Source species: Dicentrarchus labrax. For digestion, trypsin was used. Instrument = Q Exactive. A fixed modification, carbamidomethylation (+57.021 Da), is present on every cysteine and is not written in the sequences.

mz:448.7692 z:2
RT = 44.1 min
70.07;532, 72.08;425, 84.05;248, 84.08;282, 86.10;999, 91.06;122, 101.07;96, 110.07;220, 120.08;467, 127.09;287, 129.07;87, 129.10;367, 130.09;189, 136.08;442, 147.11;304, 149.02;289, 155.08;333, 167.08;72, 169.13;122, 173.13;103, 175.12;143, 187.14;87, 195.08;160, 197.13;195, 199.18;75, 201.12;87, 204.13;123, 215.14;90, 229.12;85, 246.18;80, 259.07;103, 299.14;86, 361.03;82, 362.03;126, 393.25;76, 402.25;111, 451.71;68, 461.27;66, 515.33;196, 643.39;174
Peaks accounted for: y1+ +R 175.12, y3+ +LN 402.25, y4+ +I 515.33, y5+ +Q 643.39, b2+ +GP 155.08, a2+ 127.09, P immonium 70.07, V immonium 72.08, Q-NH3 immonium 84.05, L/I immonium 86.10, Q immonium 101.07
Likeliest peptide: GPVQILNR
Estimated confidence: high, 99%
Chemical formula: C39H69N13O11; Calculated monoisotopic mass: 895.5240 Da; Error: -0.1 ppm; Intensity explained: 43%; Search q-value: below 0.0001